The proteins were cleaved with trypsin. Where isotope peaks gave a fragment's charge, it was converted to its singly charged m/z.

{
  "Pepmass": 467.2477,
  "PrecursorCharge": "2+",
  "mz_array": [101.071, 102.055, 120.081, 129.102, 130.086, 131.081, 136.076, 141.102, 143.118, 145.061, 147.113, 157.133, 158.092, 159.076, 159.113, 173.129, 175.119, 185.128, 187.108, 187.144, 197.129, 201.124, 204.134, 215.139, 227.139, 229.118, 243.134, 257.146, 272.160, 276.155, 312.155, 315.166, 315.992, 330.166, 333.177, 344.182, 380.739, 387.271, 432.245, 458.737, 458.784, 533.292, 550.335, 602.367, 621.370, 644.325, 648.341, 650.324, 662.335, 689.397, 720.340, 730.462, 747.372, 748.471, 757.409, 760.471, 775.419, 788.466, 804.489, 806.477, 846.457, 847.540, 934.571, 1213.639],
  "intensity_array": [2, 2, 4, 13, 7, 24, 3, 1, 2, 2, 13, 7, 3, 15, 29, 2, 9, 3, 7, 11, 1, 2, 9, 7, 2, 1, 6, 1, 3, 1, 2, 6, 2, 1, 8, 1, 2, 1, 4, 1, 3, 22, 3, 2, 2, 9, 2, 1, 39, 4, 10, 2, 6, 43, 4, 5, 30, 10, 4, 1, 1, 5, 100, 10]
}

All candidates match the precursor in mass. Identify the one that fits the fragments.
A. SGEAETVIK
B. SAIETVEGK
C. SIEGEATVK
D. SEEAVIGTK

B = SAIETVEGK. In terms of matched b and y ions, the counts are 3 for A, 10 for B, 4 for C and 2 for D.

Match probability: 99%
Fragment annotation: 662.335: y6 | 775.419: y7 | 131.081: a2 | 533.292: y5 | 159.076: b2 | 129.102: y1-H2O | 147.113: y1 | 204.134: y2 | 644.325: y6-H2O | 333.177: y3 | 130.086: y1-NH3 | 187.108: y2-NH3 | 315.166: y3-H2O | 432.245: y4 | 757.409: y7-H2O | 272.160: b3 | 102.055: immonium E | 312.155: internal ETV-H2O | 458.737: precursor-NH3++ | 344.182: internal IET | 330.166: internal ETV | 846.457: y8